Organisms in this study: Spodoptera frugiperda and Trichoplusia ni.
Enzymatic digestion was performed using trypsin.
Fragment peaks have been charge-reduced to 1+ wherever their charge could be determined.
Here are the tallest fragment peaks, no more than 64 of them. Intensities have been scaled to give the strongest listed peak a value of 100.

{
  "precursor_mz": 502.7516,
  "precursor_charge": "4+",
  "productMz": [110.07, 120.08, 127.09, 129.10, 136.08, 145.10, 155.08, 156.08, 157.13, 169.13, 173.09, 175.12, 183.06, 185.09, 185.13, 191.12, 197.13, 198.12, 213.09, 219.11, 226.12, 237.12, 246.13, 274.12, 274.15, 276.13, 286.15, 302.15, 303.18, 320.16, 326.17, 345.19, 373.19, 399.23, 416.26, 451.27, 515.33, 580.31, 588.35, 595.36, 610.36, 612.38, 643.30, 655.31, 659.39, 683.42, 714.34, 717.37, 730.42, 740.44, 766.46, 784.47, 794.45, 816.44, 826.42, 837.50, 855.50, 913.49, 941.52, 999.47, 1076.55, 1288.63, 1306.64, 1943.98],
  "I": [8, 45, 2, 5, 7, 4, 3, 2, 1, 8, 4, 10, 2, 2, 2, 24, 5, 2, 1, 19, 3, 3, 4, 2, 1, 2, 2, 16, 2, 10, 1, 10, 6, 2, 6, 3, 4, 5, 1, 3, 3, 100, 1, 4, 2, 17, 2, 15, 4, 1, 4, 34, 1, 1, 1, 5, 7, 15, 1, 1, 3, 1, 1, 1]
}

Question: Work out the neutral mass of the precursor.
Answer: M = (m/z − 1.00728) × 4 = 2006.977 Da.

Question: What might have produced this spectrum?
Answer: M[Oxidation]ETKPVETYPVHEYLR
P(correct): 0.99

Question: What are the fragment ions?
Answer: immonium H 110.07, immonium Y 136.08, y1 175.12, b2-CH4SO 213.09, y3 451.27, y4 580.31, y5 717.37, y6 816.44, y7 913.49, y8 1076.55, y10-H2O 1288.63, y10 1306.64

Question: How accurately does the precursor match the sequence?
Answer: The m/z calculates to 502.7516, so the error is +0.1 ppm.

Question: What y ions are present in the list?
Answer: y1, y3, y4, y5, y6, y7, y8 and y10.

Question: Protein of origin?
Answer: Serine/threonine-protein phosphatase 2A 55 kDa regulatory subunit B (LOC118270223, A0A9R0DVN8, Spodoptera frugiperda), residues 360 to 375; number of other genes with the same peptide: 2.